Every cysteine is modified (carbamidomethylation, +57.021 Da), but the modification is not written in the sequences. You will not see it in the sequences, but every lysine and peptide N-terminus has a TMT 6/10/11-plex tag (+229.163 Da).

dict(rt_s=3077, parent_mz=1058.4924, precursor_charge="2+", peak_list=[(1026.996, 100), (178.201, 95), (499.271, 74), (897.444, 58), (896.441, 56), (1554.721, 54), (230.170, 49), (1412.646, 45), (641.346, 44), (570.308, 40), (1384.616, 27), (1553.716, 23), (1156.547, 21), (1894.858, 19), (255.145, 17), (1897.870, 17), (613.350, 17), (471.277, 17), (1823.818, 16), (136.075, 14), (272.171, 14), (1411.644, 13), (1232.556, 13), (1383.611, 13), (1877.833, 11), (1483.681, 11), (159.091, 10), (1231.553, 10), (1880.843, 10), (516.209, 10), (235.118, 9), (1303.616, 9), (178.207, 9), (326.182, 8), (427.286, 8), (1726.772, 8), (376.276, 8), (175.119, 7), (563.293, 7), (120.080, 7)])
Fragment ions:
- 175.119: y1 +R
- 272.171: y2 +P
- 563.293: y4 +YQ
- 896.441: y6 +FW
- 1231.553: y9 +GYD
- 499.271: b3 +PGD
- 570.308: b4 +A
- 641.346: b5 +A
- 255.145: y2-NH3
- 1411.644: y11-CH4SO
- 1553.716: y13-CH4SO
- 1156.547: b10-CH4SO
- 1303.616: b11-CH4SO
- 471.277: a3
- 613.350: a5
- 120.080: Imm-F
- 136.075: Imm-Y
- 159.091: Imm-W
- 230.170: whole tag
- 897.444: y6 iso1
- 1232.556: y9 iso1
Match: PGDAAPM(ox)GYDFWYQPR
Reliability: 98%
PTMs: oxidation on M7
Formula: C95[13C]4H135N22[15N]O27S
Monoisotopic mass: 2114.9723 Da
Backbone bonds with an ion: 8 of 15
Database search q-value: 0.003
From protein: Methanethiol oxidase (Selenbp1, P17563)

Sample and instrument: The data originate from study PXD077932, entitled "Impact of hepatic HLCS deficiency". The specimen is from Mus musculus. Sample details: run type: fraction series; material: liver; genotype: Hlcs floxed; time: 24 h fasted; tmt mix: eGFP-injected control and iCre-injected Hlcs liver knockout; fraction: 1. Proteins were subjected to digestion with trypsin. Spectra were recorded on Orbitrap Fusion Lumos using HCD fragmentation.